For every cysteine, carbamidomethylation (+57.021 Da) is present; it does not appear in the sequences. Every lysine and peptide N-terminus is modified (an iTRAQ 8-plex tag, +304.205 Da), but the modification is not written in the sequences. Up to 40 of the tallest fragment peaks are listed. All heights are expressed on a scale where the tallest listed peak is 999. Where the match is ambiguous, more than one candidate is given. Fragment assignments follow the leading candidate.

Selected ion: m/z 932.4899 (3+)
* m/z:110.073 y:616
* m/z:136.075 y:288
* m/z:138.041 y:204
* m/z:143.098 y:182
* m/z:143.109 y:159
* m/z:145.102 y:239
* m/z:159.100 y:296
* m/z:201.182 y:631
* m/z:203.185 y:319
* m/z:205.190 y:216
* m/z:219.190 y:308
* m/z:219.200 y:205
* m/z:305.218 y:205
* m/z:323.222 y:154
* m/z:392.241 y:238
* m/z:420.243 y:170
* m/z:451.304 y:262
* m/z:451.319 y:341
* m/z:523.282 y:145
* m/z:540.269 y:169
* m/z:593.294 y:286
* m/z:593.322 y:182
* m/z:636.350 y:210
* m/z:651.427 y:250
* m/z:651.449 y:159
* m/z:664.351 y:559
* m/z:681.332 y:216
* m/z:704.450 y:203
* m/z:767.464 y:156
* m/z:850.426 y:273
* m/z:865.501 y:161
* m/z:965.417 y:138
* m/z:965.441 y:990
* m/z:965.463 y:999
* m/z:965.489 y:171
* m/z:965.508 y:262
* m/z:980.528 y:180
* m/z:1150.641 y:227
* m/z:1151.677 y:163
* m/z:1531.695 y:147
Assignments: 451.319 y1 +K; 651.427 y3 +SI; 392.241 b1 +S; 593.322 b3 +SN; 664.351 b4 +A; 850.426 b5 +W; 965.463 b6 +D; 110.073 H immonium; 136.075 Y immonium
Call: SSNAWDPSYTHIGIDVN[Ammonia-loss]SIK [0.35]

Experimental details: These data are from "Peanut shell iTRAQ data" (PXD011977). Taxonomy: Arachis hypogaea. Sample conditions: run type: fraction series; material: shell; extract: high-pH reversed-phase peptide fraction; itraq channels: mixed treatment conditions. Digest: trypsin. Spectra were acquired on TripleTOF 5600.